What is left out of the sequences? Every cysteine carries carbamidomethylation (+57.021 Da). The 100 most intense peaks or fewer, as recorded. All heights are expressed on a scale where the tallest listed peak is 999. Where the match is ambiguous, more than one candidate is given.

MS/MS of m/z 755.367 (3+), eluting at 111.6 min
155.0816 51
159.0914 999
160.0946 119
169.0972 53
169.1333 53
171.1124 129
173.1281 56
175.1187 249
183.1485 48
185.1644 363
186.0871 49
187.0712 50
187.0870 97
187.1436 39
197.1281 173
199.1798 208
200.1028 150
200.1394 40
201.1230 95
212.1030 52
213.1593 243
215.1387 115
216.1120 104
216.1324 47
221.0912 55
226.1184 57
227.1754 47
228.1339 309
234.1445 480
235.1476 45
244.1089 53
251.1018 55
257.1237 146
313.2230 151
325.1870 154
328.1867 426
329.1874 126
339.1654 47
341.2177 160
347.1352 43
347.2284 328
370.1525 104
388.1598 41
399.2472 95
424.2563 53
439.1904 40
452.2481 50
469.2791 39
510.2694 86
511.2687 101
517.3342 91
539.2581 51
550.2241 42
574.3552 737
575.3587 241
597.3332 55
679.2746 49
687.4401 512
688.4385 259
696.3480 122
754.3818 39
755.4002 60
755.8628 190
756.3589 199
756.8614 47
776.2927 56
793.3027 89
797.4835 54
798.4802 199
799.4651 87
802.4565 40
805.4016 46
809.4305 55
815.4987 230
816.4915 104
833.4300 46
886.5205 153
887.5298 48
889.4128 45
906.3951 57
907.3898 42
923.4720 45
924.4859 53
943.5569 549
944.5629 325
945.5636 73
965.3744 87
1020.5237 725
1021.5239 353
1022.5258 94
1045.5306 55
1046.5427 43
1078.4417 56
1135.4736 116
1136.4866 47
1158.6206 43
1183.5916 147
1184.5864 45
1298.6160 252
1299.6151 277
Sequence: YGGSGQENLGDGWGAQLGGIISK
Confidence in the match: confident
Formula: C98H150N28O34
Calculated monoisotopic mass: 2263.0869 Da
Share of listed intensity explained: 51%
Cleavages seen: 14 of 22
Source protein: Pseudouridine synthase (rluC, Q5LW27)
Protein's organism: Ruegeria pomeroyi
Measured neutral mass: 2263.079 Da
Residues the ladder does not order: Y1-G2, G3-Q6, G10-D11, G14-A15, G19-I20, S22-K23
Peak annotations: y2 +SK = 234.1445, y3 +I = 347.2284, y5 +GI = 517.3342, y6 +G = 574.3552, y7 +L = 687.4401, y8 +Q = 815.4987, y10 +GA = 943.5569, b2 +YG = 221.0912, b6 = 550.2241, b7 +E = 679.2746, b8 +N = 793.3027, b9 +L = 906.3951, b11 +GD = 1078.4417, b12 +G = 1135.4736, y2-H2O = 216.1324, y8-H2O = 797.4835, y8-H2O 2+ = 399.2472, b4-H2O = 347.1352, LG internal = 171.1124, IS-CO internal = 173.1281, GQ internal = 186.0871, II-CO internal = 199.1798, AQ internal = 200.1028, NL-CO internal = 200.1394, IS internal = 201.1230, GW-CO internal = 216.1120, II internal = 227.1754, NL internal = 228.1339, GW internal = 244.1089, GAQ internal = 257.1237, LGGI internal = 341.2177, immonium W = 159.0914, immonium W isotope = 160.0946, y2 isotope = 235.1476, y6 isotope = 575.3587, y7 isotope = 688.4385, y10 isotope = 944.5629, y10 2nd isotope = 945.5636, b12 isotope = 1136.4866

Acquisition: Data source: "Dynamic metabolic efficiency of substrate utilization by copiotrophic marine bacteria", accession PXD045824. The study's record names Alteromonas macleodii and Ruegeria pomeroyi DSS-3. Experimental condition: strain: DSS-3; material: cells; medium: acetate. The proteins were cleaved with trypsin. Instrument used: Orbitrap Fusion.